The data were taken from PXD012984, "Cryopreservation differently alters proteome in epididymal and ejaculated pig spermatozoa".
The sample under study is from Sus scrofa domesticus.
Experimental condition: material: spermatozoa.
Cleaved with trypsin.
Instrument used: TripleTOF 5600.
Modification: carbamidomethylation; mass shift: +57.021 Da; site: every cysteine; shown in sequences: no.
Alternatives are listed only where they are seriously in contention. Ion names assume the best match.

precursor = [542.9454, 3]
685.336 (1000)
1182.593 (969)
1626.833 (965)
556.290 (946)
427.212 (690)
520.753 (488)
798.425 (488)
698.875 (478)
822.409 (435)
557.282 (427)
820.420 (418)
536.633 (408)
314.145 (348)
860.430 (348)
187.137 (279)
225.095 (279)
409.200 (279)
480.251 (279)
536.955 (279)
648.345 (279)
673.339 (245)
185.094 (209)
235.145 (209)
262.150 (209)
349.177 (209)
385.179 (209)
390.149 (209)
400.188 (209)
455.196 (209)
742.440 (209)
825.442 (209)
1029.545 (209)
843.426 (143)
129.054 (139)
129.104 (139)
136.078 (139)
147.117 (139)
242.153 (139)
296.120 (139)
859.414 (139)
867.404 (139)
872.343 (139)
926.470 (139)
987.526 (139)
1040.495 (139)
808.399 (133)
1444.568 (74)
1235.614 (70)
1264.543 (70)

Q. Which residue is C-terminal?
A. Arginine [R].

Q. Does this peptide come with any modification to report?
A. No modifications to list.

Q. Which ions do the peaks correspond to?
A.
262.150	y2 +SR
349.177	y3 +S
557.282	y5 +AH
685.336	y6 +Q
798.425	y7 +L
926.470	y8 +Q
556.290	y10++ +AN
1182.593	y11 +A
648.345	y12++ +L
698.875	y13++ +T
427.212	b4-H2O
314.145	int ANQ

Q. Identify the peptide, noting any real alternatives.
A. ETTLAANQLQAHSSR
P(correct): 0.99
Could also be: nothing close

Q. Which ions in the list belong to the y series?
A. y2, y3, y5, y6, y7, y8, y10, y11, y12 and y13.

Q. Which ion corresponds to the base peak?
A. m/z 685.336 is identified as y6, representing the last 6 residues (QAHSSR), charge 1+.